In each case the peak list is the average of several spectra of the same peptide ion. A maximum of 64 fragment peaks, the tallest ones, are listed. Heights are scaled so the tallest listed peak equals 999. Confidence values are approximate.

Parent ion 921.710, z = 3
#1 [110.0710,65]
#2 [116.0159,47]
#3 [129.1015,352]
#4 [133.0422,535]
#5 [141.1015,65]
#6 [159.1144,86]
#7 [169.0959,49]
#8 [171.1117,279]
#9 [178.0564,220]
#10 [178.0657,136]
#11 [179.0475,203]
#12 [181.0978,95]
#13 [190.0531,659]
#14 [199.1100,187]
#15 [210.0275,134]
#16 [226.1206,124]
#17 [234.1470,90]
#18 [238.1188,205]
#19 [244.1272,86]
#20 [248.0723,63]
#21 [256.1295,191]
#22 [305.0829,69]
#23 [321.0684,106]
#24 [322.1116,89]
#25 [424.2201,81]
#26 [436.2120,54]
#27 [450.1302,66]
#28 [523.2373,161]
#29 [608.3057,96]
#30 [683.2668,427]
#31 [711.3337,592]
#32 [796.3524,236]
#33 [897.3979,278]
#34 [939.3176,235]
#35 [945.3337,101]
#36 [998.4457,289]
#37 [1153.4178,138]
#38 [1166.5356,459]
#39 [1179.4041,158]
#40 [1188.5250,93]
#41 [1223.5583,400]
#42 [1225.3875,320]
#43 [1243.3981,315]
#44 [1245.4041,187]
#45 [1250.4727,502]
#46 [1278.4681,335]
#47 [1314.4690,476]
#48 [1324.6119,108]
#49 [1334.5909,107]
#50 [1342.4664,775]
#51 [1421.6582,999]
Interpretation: (+42.01)-M(+15.99)DC(+57.02)C(+57.02)ASRGC(+57.02)SVPTGPATTIC(+57.02)SSDKS (confidence 0.99)
Molecular formula: C105H175N33O44S5
Calculated mass: 2762.1074 Da
Share of listed intensity explained: 78%
Protein match: Keratin-associated protein 3-3 (KRTAP3-3, Q9BYR6)
Organism: Homo sapiens
Assigned peaks:
- immonium C(cam), 133.0422
- int(PA-CO), 141.1015
- int(PA), 169.0959
- int(PT-CO), 171.1117
- int(PT-H2O), 181.0978
- b1, 190.0531
- int(PT), 199.1100
- int(GPA), 226.1206
- y2, 234.1470
- int(PTG-H2O), 238.1188
- int(DK), 244.1272
- int(C(+57.02)S), 248.0723
- int(PTG), 256.1295
- b2, 305.0829
- int(C(+57.02)C(+57.02)), 321.0684
- int(PTGPA), 424.2201
- int(C(+57.02)SSD), 450.1302
- y5, 523.2373
- y6, 683.2668
- y14^2, 711.3337
- y7, 796.3524
- y8, 897.3979
- b7, 939.3176
- y9, 998.4457
- y11, 1166.5356
- b10-CH4SO, 1179.4041
- y12, 1223.5583
- b10-H2O, 1225.3875
- b10, 1243.3981
- b11-CH4SO, 1278.4681
- a11, 1314.4690
- y13, 1324.6119
- b11, 1342.4664
- y14, 1421.6582

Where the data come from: Sampled organism(s): Homo sapiens. Acquired with HCD fragmentation.